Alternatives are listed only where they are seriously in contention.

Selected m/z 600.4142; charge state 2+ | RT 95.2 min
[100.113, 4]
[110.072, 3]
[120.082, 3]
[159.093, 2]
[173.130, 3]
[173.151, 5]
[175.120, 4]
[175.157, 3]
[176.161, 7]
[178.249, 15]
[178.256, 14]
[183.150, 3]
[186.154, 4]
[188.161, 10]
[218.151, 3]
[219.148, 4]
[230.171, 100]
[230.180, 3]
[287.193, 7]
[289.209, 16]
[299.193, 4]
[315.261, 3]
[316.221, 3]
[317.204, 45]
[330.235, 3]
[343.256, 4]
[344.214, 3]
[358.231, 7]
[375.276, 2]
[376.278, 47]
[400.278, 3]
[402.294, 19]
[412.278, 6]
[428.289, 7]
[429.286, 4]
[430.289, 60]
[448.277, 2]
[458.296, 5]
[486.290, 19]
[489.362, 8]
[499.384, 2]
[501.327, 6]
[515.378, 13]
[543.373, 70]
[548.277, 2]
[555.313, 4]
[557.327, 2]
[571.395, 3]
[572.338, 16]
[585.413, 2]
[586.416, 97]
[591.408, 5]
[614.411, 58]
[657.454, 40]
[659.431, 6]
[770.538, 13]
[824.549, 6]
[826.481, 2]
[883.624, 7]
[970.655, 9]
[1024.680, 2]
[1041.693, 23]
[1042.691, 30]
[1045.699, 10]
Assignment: (+229.16)-SLLAPLK(+229.16)
Match probability: 0.99
Competing matches: none close
Modified residues: a TMT 6/10/11-plex tag on the N-terminus and a TMT 6/10/11-plex tag on K7 | Theoretical neutral mass: 1198.8055 Da | Cleavages seen: 6 of 6 | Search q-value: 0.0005 | Stretches of unproven order: none
Fragment annotation:
- tag ion, 230.17
- y(3), 586.42
- b(3), 543.37
- b(2), 430.29
- b(4), 614.41
- y(1), 376.28
- b(1), 317.20
- y(4), 657.45
- a(2), 402.29
- a(1), 289.21
- a(3), 515.38
- y(5), 770.54
- y(2), 489.36
- y(6), 883.62
- b(2)-H2O, 412.28
- b(6), 824.55
- prec-H2O^2+, 591.41

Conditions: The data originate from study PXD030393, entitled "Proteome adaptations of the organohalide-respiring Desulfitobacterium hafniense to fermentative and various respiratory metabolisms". Biological source: Desulfitobacterium hafniense DCB-2. Sample conditions: strain: DCB-2; material: cells; extract: OFF-Gel peptide fraction; fraction: 12. The sample was digested using trypsin. Run on Orbitrap Fusion Lumos, fragmented with HCD.